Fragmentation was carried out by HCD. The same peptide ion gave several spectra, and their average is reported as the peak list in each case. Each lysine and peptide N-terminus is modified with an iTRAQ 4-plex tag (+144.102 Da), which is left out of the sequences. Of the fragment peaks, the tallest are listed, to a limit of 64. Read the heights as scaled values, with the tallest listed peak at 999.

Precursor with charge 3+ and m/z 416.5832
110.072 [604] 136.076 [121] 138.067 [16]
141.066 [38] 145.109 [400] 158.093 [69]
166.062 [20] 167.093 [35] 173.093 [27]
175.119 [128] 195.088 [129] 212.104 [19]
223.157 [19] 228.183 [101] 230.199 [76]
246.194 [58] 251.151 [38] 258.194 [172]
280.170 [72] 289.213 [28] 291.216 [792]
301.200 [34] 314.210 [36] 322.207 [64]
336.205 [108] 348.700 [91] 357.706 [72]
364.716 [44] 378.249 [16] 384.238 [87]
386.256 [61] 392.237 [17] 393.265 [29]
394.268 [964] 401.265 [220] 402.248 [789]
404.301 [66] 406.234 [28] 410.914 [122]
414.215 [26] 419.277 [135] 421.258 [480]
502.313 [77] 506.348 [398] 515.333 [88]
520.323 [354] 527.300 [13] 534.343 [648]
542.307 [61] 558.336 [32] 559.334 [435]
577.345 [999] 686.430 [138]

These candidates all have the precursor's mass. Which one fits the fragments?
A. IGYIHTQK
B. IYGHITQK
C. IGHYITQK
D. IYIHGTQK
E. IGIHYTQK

D fits best. Per candidate, the matched b and y ions number 5 for A, 6 for B, 5 for C, 10 for D and 5 for E.

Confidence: confident
Fragment annotation: [(577.345, "y4+"), (291.216, "y1+"), (402.248, "y2-NH3+"), (534.343, "b3+"), (110.072, "imm H"), (421.258, "b2+"), (559.334, "y4-H2O+"), (145.109, "whole tag"), (506.348, "a3+"), (520.323, "y3+"), (401.265, "y2-H2O+"), (258.194, "b1+"), (419.277, "y2+"), (195.088, "int(HG)"), (136.076, "imm Y"), (336.205, "b4++"), (348.700, "y5-H2O++"), (502.313, "y3-H2O+"), (230.199, "a1+"), (357.706, "y5++"), (280.170, "y4-H2O++"), (364.716, "b5++"), (251.151, "int(IH)"), (167.093, "int(HG-CO)"), (393.265, "a2+"), (406.234, "b6-H2O++"), (414.215, "int(YIH)"), (223.157, "int(IH-CO)")]